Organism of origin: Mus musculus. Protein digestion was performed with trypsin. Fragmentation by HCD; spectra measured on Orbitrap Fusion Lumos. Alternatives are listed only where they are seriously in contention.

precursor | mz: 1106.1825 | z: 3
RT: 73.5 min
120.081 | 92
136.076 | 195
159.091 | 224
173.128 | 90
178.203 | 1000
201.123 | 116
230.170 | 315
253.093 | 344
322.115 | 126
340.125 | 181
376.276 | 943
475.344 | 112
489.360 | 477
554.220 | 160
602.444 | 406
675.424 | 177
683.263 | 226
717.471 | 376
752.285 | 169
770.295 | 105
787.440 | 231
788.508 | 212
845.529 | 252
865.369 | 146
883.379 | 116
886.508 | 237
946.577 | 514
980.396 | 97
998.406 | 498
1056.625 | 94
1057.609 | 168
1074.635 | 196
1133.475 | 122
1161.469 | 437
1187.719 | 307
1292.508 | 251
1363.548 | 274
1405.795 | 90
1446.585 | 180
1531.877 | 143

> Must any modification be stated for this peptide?
Yes: oxidation on M16 and a TMT 6/10/11-plex tag on K26.

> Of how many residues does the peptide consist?
The peptide has 26 residues.

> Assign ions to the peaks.
136.076: immonium Y; 159.091: immonium W; 173.128: SL-CO internal; 201.123: SL internal; 230.170: cleaved tag; 253.093: b2; 322.115: b3-H2O; 340.125: b3; 376.276: y1; 489.360: y2; 554.220: b5; 602.444: y3; 683.263: b6; 717.471: y4; 752.285: b7-H2O; 770.295: b7; 845.529: y5; 865.369: b8-H2O; 883.379: b8; 946.577: y6; 980.396: b9-H2O; 998.406: b9; 1056.625: y7-H2O; 1057.609: y7-NH3; 1074.635: y7; 1133.475: a10; 1161.469: b10; 1187.719: y8; 1292.508: b11; 1363.548: b12; 1405.795: y10; 1446.585: b13-H2O

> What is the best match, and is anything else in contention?
  DHSVDESLDYMATWNM[+15.9949]SMLQTQDIIK[+229.1629] (90%)